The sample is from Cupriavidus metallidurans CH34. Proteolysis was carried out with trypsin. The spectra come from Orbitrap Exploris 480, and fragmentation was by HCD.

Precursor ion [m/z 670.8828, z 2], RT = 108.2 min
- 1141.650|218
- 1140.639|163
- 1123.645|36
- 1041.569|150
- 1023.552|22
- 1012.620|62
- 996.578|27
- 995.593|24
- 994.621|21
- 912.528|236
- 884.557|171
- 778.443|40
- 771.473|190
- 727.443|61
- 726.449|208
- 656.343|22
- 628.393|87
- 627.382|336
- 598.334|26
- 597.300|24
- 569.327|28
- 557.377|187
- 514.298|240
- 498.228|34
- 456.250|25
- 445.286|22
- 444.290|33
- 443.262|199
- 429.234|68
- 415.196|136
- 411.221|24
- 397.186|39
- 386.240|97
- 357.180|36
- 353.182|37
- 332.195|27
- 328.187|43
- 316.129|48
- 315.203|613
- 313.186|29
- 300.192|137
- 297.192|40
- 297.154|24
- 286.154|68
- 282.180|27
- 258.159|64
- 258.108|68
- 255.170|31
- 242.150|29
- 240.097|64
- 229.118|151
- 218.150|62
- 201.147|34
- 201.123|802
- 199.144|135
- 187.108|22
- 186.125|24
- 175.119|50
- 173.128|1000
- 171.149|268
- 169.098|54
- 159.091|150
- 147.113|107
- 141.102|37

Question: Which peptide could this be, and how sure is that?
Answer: TVVEWVLAGAPAK (confidence 99%)

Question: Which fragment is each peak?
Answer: 173.128 -> a2, 201.123 -> b2, 315.203 -> y3, 627.382 -> y7, 171.149 -> int(VV-CO), 514.298 -> y6, 912.528 -> y9, 1141.650 -> y11 isotope, 726.449 -> y8, 443.262 -> y5, 1140.639 -> y11, 229.118 -> int(VE), 1041.569 -> y10, 159.091 -> immonium W, 300.192 -> b3, 415.196 -> int(VEW), 199.144 -> int(VV), 147.113 -> y1, 386.240 -> y4, 429.234 -> b4, 286.154 -> int(WV), 258.159 -> int(WV-CO), 218.150 -> y2, 169.098 -> int(AP), 316.129 -> int(EW), 328.187 -> int(VVE), 297.192 -> y3-H2O, 397.186 -> int(VEW-H2O), 141.102 -> int(AP-CO), 242.150 -> int(LAG), 313.186 -> int(LAGA), 282.180 -> b3-H2O, 597.300 -> b5-H2O, 297.154 -> int(AGAP), 411.221 -> b4-H2O, 1023.552 -> y10-H2O

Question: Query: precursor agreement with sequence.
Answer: The theoretical m/z is 670.8823, which gives an error of +0.8 ppm.

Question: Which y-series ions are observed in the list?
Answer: y1, y2, y3, y4, y5, y6, y7, y8, y9, y10 and y11.